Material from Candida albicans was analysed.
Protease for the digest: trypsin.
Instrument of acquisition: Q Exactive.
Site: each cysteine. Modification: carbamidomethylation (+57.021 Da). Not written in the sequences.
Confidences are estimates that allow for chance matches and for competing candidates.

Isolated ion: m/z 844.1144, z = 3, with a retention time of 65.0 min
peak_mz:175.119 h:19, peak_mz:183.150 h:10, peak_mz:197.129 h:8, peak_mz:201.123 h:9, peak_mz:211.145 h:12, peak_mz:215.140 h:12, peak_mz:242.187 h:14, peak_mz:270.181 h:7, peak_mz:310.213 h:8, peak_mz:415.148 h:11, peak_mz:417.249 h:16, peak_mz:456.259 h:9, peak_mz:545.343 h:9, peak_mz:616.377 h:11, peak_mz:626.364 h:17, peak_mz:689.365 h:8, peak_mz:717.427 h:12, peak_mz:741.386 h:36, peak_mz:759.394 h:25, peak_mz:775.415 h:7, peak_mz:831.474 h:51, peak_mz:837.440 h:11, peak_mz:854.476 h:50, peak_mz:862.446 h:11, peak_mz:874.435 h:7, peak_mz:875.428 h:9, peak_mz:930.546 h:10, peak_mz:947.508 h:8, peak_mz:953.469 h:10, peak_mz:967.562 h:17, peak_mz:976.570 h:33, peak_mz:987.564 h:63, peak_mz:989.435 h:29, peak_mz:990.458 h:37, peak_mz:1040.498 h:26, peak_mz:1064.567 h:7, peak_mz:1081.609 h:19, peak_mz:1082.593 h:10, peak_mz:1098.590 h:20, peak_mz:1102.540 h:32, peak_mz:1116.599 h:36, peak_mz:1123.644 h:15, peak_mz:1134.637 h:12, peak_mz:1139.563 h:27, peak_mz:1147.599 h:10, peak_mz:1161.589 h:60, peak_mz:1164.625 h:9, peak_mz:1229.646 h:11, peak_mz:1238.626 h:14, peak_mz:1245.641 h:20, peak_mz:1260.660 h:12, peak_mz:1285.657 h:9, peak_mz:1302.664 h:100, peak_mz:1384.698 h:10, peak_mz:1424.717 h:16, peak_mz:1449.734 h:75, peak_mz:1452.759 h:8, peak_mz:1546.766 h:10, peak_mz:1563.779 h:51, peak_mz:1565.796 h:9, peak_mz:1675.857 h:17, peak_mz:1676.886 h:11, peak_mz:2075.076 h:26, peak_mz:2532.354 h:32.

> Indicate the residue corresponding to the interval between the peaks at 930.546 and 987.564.
The spacing comes out at 57.018. That corresponds to glycine (G), residue mass 57.021.

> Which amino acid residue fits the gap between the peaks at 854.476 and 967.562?
The residue matching the gap of 113.086 is leucine or isoleucine (L/I), residue mass 113.084.

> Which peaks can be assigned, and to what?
{"175.12": "y1 +R", "417.25": "y3 +LE", "545.34": "y4 +K", "616.38": "y5 +A", "717.43": "y6 +T", "831.47": "y7 +N", "930.55": "y8 +V", "987.56": "y9 +G", "1116.60": "y10 +E", "1245.64": "y11 +E", "1302.66": "y12 +G", "1449.73": "y13 +F", "1563.78": "y14 +N", "1676.89": "y15 +I", "2075.08": "y19", "456.26": "b4", "626.36": "b6 +AV", "741.39": "b7 +D", "854.48": "b8 +I", "967.56": "b9 +I", "1081.61": "b10 +N", "1098.59": "y10-18", "1285.66": "y12-17", "1546.77": "y14-17", "837.44": "b8-17", "1064.57": "b10-17", "242.19": "KL internal", "270.18": "VAV internal"}

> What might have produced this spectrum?
1. KNNVAVDIINFGEEGVNTAKLER: 0.99

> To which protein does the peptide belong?
Proteasome regulatory particle base subunit (RPN10, Q59X29), residues 134 to 156.

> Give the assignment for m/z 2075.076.
At m/z 2075.076 the ion is y19, which denotes the last 19 residues (AVDIINFGEEGVNTAKLER), charge 1+.